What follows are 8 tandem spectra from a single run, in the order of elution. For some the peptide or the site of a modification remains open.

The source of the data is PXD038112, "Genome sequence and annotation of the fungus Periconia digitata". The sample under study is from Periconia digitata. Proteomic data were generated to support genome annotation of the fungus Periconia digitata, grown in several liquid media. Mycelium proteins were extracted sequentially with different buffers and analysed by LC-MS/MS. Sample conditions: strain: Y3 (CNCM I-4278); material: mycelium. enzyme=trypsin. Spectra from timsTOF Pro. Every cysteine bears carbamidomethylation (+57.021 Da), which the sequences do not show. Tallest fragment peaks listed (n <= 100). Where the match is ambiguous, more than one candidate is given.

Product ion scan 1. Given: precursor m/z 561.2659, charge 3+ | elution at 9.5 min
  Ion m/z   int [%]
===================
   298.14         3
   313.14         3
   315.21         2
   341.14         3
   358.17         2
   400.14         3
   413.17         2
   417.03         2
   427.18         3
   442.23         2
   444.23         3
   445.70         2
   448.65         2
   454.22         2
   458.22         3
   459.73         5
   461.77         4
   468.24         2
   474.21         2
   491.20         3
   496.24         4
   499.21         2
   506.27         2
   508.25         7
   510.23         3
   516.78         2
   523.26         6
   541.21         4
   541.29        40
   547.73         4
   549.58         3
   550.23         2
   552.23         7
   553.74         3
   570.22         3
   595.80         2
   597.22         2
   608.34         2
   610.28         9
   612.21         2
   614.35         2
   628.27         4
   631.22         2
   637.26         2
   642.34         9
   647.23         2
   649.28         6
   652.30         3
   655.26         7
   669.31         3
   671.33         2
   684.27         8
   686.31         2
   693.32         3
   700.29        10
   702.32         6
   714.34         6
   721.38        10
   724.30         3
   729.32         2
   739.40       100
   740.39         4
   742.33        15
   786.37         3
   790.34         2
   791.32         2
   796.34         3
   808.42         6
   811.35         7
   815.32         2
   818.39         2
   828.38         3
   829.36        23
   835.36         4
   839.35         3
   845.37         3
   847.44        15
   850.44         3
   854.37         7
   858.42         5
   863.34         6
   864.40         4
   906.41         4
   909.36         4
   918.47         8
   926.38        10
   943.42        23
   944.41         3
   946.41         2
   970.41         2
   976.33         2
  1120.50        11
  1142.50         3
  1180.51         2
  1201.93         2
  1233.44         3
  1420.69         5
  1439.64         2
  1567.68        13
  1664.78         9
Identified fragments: 298.14 int. PAE, 315.21 y_3, 496.24 int. PTPEA, 499.21 int. PAESN, 523.26 b_5-H2O, 541.29 y_5, 610.28 b_6-H2O, 642.34 y_6, 671.33 y_13^2, 714.34 a_7, 721.38 y_7-H2O, 739.40 y_7, 742.33 b_7, 811.35 b_8-H2O, 829.36 b_8, 926.38 b_9-NH3, 943.42 b_9, 1420.69 y_14-H2O
Possible identities:
  DKPAESNSNPTPEAPK, strong

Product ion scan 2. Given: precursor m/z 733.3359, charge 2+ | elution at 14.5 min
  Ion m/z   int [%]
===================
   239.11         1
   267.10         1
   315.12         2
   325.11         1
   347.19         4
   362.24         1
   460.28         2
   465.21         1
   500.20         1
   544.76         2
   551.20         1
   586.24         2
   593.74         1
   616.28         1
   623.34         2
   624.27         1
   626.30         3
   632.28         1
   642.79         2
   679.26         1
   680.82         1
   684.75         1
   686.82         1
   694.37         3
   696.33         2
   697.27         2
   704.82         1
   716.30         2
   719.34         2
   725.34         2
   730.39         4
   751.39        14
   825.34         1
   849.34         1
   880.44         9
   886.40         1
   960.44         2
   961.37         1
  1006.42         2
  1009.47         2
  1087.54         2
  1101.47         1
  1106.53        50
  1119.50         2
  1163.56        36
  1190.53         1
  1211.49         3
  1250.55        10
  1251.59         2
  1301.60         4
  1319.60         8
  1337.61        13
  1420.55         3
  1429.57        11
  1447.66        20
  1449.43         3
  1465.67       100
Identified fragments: 347.19 y_3, 460.28 y_4, 544.76 y_10-H2O^2, 586.24 b_7, 623.34 y_5, 694.37 y_6, 696.33 y_14-NH3^2, 697.27 b_8-H2O, 704.82 y_14^2, 751.39 y_7, 825.34 b_10-H2O, 880.44 y_8, 1006.42 b_11, 1009.47 y_9, 1101.47 b_12-H2O, 1106.53 y_10, 1119.50 b_12, 1163.56 y_11, 1190.53 b_13, 1319.60 y_13-H2O, 1337.61 y_13, 1465.67 parent
Possible identities:
  GASSGPEEGAYIAEK, very strong

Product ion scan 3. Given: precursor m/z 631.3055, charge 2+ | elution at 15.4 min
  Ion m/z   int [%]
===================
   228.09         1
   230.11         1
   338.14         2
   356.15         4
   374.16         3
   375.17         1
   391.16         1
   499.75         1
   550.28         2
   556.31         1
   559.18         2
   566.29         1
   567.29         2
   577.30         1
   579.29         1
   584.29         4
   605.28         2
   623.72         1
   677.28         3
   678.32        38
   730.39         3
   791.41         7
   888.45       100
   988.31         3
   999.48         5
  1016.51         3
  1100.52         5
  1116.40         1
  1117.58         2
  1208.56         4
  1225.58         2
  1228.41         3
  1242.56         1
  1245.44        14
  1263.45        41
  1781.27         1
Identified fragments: 228.09 b_3-H2O, 230.11 int. TQ, 356.15 b_4-H2O, 374.16 b_4, 499.75 y_9-H2O^2, 550.28 y_10-H2O^2, 566.29 b_6-H2O, 584.29 b_6, 678.32 y_6, 791.41 y_7, 888.45 y_8, 999.48 y_9-NH3, 1016.51 y_9, 1100.52 y_10-NH3, 1117.58 y_10
Possible identities:
  GSTQPLPYDGAR, strong

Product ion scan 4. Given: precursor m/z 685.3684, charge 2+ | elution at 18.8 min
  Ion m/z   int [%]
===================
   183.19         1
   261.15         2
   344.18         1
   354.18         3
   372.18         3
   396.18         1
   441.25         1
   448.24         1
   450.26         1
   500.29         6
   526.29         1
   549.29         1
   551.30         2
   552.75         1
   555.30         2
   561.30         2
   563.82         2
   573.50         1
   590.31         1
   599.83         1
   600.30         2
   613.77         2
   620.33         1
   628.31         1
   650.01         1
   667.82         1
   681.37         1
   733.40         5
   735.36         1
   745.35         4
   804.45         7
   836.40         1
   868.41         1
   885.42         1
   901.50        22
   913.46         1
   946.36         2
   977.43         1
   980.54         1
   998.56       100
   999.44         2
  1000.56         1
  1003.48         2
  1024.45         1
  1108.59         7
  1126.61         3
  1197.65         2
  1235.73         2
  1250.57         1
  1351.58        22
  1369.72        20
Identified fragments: 354.18 b_4-H2O, 372.18 b_4, 448.24 y_4, 549.29 y_5, 555.30 y_11-NH3^2, 620.33 y_6, 804.45 y_8, 901.50 y_9, 980.54 y_10-H2O, 998.56 y_10, 1108.59 b_12, 1126.61 y_11, 1197.65 y_12
Possible identities:
  TAAQPPALATVSSR, very strong

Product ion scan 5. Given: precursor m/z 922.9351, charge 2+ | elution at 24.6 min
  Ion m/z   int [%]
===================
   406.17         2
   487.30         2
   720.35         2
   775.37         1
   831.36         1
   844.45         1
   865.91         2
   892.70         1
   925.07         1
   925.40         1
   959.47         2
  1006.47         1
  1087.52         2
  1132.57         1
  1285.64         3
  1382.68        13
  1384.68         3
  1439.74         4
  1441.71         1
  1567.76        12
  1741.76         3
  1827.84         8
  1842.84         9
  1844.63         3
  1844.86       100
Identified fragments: 406.17 b_3, 487.30 y_4, 720.35 y_13^2, 775.37 y_14-H2O^2, 844.45 y_7, 865.91 y_15^2, 959.47 y_8, 1087.52 y_9, 1285.64 y_11, 1382.68 y_12, 1439.74 y_13, 1567.76 y_14, 1844.86 parent
Possible identities:
  NYQGPPTQDDEILQAR, very strong

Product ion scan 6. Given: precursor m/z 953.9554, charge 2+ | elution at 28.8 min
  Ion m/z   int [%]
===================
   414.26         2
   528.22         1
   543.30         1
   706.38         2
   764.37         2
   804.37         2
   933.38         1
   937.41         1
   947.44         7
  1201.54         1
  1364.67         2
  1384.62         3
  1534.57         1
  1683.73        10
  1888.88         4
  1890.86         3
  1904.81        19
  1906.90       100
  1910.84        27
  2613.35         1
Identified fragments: 706.38 y_6, 804.37 y_16^2, 1201.54 b_12, 1364.67 y_14
Possible identities:
  WLNEGSGGETGIYEAPVK, weak

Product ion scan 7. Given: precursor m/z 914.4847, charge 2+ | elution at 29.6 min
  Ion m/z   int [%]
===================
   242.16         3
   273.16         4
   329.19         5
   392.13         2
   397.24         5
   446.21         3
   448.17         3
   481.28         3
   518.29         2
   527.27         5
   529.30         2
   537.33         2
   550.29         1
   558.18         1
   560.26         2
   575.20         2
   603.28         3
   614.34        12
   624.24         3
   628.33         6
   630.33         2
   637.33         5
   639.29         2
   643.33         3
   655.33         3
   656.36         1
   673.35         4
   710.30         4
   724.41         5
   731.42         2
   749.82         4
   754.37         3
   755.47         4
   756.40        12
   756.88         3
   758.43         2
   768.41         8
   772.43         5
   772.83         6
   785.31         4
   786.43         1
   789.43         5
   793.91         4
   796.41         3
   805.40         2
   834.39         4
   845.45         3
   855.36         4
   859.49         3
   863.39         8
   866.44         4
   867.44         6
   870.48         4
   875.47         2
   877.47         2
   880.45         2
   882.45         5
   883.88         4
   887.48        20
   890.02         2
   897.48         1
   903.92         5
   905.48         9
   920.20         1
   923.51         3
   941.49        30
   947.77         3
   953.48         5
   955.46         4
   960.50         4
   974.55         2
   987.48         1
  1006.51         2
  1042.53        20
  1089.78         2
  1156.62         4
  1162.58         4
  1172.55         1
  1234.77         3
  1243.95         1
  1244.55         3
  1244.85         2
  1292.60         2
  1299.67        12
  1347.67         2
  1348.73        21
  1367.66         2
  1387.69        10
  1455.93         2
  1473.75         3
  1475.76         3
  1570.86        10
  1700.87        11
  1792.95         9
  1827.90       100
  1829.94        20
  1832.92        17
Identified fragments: 529.30 b_6, 614.34 y_6, 655.33 b_8-H2O, 673.35 b_8, 758.43 a_9, 768.41 b_9-H2O, 786.43 b_9, 793.91 y_16^2, 859.49 a_10, 877.47 y_18-NH3^2, 887.48 b_10, 905.48 parent-H2O^2, 941.49 y_9, 1042.53 y_10, 1299.67 y_13, 1473.75 y_15
Possible identities:
  GAILSSGSLTPTEPVDGVK, strong

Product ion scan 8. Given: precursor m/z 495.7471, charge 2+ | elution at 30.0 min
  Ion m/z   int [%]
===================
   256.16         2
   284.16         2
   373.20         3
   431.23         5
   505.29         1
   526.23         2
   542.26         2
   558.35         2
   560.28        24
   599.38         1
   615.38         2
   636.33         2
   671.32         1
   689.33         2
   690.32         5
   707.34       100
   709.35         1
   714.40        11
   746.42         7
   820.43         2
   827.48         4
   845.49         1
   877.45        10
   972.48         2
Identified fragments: 256.16 a_3, 284.16 b_3, 431.23 b_4, 542.26 b_5-H2O, 560.28 b_5, 689.33 y_5-H2O, 690.32 y_5-NH3, 707.34 y_5, 820.43 y_6, 877.45 y_7
Possible identities:
  [Acetyl]-AGIFEQQR, very strong